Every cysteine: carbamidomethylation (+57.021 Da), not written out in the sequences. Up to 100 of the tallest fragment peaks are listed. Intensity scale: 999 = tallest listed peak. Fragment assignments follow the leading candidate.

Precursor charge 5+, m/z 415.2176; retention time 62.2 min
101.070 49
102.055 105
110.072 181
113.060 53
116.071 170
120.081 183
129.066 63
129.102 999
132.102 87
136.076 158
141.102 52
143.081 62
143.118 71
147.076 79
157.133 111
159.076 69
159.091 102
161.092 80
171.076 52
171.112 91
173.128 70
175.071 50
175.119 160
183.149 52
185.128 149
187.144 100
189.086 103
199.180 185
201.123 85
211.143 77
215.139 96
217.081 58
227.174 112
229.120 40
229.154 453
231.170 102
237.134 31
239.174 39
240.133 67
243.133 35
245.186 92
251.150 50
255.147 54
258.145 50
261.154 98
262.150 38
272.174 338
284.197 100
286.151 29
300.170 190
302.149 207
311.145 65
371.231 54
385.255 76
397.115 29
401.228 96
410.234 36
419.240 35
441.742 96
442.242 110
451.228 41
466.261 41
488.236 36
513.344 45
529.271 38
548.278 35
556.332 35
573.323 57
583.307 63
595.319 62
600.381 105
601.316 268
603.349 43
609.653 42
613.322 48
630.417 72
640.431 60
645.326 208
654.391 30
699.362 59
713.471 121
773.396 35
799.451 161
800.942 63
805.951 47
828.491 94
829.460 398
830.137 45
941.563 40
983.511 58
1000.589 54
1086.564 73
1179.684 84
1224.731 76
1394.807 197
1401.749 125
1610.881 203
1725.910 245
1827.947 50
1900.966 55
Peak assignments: 102.06 -> E immonium; 110.07 -> H immonium; 159.08 -> b2; 175.12 -> y1; 255.15 -> y2-NH3; 272.17 -> y2; 385.26 -> y3; 600.38 -> y5; 609.65 -> y16 3+; 654.39 -> y11 2+; 713.47 -> y6; 805.95 -> y14 2+; 828.49 -> y7; 1179.68 -> y10; 1394.81 -> y12; 1610.88 -> y14; 1725.91 -> y15
Ranked matches:
1) ASSTDSESKTHLDISKLPR | 99%
Modified residues: none
Elemental formula: C86H146N26O33
Theoretical neutral mass: 2071.0546 Da
Intensity explained: 21%
Bonds covered: 13 of 18
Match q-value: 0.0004
Organism: Mus musculus
Precursor neutral mass: 2071.052 Da
Order taken from the database: A1-S2, S6-E7, T10-L12, S15-K16

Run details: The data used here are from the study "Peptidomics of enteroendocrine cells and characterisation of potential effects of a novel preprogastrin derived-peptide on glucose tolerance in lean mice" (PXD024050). The sample was taken from Mus musculus. Protease: none. Run on Q Exactive.